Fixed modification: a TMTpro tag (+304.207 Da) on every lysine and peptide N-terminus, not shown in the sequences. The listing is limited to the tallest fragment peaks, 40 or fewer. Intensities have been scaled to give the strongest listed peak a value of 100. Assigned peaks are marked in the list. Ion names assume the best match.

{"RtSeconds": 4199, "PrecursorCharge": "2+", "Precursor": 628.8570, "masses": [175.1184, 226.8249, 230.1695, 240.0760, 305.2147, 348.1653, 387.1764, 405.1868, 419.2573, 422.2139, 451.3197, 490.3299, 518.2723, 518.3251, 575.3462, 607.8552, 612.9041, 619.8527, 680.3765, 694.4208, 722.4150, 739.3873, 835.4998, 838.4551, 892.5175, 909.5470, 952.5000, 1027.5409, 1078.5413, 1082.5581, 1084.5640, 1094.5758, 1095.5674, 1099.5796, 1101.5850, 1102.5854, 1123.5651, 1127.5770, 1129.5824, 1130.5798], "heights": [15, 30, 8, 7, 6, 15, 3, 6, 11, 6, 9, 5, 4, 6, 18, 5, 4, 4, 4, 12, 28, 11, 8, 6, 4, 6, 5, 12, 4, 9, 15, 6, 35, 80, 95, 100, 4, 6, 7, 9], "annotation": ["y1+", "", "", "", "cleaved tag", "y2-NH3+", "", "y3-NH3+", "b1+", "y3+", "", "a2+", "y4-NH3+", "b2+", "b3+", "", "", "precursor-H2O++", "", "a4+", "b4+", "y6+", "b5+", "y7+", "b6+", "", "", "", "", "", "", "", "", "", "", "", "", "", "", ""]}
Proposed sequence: NVGFIGW(+3.99)R
ID confidence: 0.90
Also possible: n/a
Modified residues: oxidation to kynurenine on W7 | Calculated monoisotopic mass: 1255.6998 Da | Mass error: -0.3 ppm | Cleavages seen: 7 of 7 | Observed mass: 1255.699 Da

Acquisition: Enzyme: trypsin. Acquired on Orbitrap Fusion Lumos.